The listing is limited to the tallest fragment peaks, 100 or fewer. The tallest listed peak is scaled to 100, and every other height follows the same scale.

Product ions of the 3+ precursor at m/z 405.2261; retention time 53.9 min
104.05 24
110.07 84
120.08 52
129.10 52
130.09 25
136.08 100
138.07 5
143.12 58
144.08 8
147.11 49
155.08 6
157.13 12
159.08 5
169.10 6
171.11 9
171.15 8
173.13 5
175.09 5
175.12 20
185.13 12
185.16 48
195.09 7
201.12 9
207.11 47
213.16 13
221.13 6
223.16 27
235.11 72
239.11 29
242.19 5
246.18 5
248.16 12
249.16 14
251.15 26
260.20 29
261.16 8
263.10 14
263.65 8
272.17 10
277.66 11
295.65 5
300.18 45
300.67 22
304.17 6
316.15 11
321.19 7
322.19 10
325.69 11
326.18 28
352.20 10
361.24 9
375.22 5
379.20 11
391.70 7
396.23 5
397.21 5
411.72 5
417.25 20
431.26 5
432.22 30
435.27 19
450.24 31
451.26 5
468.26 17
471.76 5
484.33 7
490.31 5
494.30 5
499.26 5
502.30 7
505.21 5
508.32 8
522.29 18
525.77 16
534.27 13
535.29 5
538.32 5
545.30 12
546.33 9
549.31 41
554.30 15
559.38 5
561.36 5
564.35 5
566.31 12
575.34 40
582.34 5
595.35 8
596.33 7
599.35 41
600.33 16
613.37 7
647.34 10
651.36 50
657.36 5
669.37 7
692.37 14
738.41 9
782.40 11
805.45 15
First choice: GLTHIFLGNNK (confidence 99%)
Mods: none | Formula: C55H88N16O15 | Calculated monoisotopic mass: 1212.6615 Da | Precursor error: -4.1 ppm | Backbone bonds with an ion: 8 of 10 | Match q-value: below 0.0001 | Observed mass: 1212.656 Da | Residues whose order the peaks leave open: G1-L2, G8-N9
Labelled peaks:
mz,ion
110.07,imm H
143.12,a2
129.10,y1-H2O
120.08,imm F
651.36,b6-H2O
147.11,y1
432.22,y4
326.18,b6-H2O++
130.09,y1-NH3
522.29,y9++
468.26,b9-H2O++
525.77,b10-NH3++
805.45,y7
692.37,y6
545.30,y5
352.20,int LTH
171.11,b2
261.16,y2
669.37,b6
471.76,y8++
Apparently also in the isolation window: HLAIMPHLER (3+), giving y1 175.12, b2 251.15, b3 322.19, y3 417.25, b4 435.27, y4 554.30, b5 566.31

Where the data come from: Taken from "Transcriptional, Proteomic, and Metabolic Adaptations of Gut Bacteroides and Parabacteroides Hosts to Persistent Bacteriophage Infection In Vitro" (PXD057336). Proteolytic enzyme: trypsin. Precursors were fragmented using HCD; instrument: Orbitrap Exploris 480.